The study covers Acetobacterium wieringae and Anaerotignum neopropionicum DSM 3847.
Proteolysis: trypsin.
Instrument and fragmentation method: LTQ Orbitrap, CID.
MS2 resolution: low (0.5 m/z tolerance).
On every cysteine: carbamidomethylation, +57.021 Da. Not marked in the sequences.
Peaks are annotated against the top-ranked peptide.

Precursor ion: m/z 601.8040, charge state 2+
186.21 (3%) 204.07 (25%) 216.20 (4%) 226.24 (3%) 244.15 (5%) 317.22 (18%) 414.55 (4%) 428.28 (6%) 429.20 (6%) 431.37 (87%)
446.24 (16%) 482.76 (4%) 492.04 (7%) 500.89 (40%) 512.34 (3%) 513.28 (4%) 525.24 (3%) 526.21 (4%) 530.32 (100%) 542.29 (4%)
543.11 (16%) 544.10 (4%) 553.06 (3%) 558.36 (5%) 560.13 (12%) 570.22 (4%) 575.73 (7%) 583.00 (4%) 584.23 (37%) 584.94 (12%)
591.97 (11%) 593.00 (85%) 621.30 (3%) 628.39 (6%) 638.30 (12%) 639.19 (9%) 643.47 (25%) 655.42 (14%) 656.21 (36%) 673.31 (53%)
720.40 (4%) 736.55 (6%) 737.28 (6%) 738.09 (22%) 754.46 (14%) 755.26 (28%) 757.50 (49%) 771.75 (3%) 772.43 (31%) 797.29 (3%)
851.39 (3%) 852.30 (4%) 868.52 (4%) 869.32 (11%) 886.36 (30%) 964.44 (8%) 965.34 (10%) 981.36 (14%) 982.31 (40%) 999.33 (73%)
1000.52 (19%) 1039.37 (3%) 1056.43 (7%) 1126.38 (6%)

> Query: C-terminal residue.
K (lysine).

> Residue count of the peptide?
The peptide has 11 residues.

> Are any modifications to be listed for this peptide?
No, none.

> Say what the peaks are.
y2 204.07; y4 431.37; y5 530.32; y6 643.47; y7 757.50; y9(2+) 500.89; y10(2+) 558.36; b4 446.24; b5 560.13; b6 673.31; b7 772.43; b9 999.33; b10 1056.43; y2-18 186.21; y5-18 512.34; y5-17 513.28; b4-18 428.28; b5-18 542.29; b5-17 543.11; b6-18 655.42; b6-17 656.21; b7-18 754.46; b7-17 755.26; b8-17 869.32; b9-18 981.36; b10-17 1039.37; y3 or b3 317.22; y8 or b8 886.36; prec-18(2+) 593.00; b5-17+i 544.10

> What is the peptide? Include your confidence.
SDNENIVNIGK
Probability: 99%
Runners-up: none

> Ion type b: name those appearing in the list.
b4, b5, b6, b7, b9 and b10.

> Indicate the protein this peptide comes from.
FMN reductase (nfrA2, A0A136WGZ6, Anaerotignum neopropionicum), residues 72 to 82.

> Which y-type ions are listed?
y2, y4, y5, y6, y7, y9 and y10.

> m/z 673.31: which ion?
The ion observed at m/z 673.31 is b6. It represents the first 6 residues (SDNENI), charge 1+.